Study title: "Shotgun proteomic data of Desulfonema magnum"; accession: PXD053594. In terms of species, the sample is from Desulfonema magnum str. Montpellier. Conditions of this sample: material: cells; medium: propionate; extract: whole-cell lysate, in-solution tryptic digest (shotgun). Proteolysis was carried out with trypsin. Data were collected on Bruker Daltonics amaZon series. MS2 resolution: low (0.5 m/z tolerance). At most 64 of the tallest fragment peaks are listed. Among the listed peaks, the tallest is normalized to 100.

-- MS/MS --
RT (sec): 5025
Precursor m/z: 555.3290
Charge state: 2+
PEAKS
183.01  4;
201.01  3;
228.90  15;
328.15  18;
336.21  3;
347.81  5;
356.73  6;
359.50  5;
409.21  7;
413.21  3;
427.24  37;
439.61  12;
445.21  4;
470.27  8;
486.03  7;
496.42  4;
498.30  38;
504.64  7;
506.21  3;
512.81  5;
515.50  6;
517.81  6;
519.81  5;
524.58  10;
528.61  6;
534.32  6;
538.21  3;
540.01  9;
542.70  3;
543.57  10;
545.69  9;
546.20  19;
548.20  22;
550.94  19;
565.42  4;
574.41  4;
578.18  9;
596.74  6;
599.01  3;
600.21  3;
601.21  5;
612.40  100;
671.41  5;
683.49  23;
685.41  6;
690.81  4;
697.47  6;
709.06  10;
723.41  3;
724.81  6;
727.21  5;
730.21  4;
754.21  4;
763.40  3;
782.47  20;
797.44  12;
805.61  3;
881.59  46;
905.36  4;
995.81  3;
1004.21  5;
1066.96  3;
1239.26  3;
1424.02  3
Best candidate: VEVVAPGVIAR, probability 99%
Chemical formula: C50H88N14O14; Calculated mass: 1108.6604 Da; Precursor mass error: -15.3 ppm; Bonds covered: 4 of 10; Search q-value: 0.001; Taxon: Desulfonema magnum; Observed mass: 1108.643 Da; Order not fixed by the main ion series: V1-E2, P6-R11
Interpreted peaks: b3 (328.15), b4-H2O (409.21), b4 (427.24), a5 (470.27), b5 (498.30), precursor-H2O++ (546.20), y6 (612.40), y7 (683.49), a8 (723.41), y8 (782.47), y9 (881.59)